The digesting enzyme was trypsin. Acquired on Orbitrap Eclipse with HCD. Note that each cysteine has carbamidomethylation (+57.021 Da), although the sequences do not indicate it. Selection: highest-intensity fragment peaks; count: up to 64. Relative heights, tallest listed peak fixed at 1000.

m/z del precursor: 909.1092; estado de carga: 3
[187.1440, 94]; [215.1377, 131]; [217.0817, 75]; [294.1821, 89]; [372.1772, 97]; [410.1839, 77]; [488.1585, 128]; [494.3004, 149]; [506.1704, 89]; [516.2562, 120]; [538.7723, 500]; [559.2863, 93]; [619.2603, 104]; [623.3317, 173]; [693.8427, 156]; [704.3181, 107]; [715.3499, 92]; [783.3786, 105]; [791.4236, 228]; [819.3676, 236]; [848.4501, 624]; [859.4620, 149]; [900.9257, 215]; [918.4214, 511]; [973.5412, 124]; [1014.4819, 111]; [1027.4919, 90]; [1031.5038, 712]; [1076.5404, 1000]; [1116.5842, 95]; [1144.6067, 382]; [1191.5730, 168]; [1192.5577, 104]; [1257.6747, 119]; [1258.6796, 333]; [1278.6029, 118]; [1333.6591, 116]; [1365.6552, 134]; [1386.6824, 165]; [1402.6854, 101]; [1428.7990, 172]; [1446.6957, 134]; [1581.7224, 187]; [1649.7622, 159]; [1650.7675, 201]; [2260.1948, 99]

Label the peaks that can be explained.
187.1440  int IT-CO
215.1377  int IT
217.0817  int TD
294.1821  y2
410.1839  b7++
494.3004  y4
516.2562  b9++
538.7723  y10++
623.3317  y5
715.3499  b13-H2O++
791.4236  y7
819.3676  b7
848.4501  y8
918.4214  b8
1014.4819  b9-NH3
1031.5038  b9
1076.5404  y10
1144.6067  b10
1191.5730  y11
1278.6029  y12
1365.6552  y13
1581.7224  y15
1649.7622  b15
1650.7675  b15 M+1

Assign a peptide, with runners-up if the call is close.
- KNQDAFDVIITDSSDPMGPAESLFK, 90%